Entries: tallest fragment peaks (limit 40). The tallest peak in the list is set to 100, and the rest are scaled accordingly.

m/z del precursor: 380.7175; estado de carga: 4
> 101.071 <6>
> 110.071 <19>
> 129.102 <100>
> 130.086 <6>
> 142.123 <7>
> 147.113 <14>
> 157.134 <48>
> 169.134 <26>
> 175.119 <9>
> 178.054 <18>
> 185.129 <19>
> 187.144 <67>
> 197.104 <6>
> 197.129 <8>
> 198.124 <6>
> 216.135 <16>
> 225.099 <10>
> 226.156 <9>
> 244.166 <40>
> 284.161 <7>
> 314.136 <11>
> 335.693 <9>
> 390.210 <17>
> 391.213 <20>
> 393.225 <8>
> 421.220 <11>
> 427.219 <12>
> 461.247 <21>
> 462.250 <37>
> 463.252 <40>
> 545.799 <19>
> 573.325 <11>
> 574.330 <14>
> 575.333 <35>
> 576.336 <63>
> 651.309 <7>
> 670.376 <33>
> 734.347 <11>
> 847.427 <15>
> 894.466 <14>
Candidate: TISKPVSHPSELPK
Probability: 90%
Molecular formula: C68H114N18O21 | Precursor mass error: +0.2 ppm | Matched intensity: 46% | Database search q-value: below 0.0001 | Protein: Glutamine synthetase (KIW84_014983, A0A9D5BP31) | Organism: Pisum sativum | Order not fixed by the main ion series: T1-K4, P5-V6, S7-H8, S10-L12
Explained peaks: {"y1": 147.113, "y2": 244.166, "y5": 573.325, "y6": 670.376, "y6^2": 335.693, "y8": 894.466, "y10^2": 545.799, "y1-H2O": 129.102, "y1-NH3": 130.086, "y2-H2O": 226.156, "b2-H2O": 197.129, "a2": 187.144, "int(PVS)": 284.161, "int(PSE)": 314.136, "int(PVSH)": 421.220, "int(PSEL)": 427.219, "Imm-H": 110.071}

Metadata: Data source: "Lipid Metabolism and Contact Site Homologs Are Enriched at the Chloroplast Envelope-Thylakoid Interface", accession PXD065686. Organism: Lathyrus oleraceus. Sample details: material: chloroplast membrane fraction; extract: sucrose gradient membrane fraction, in-gel tryptic digest. For digestion, trypsin was used. The mass spectrometer used for acquisition was Orbitrap Eclipse.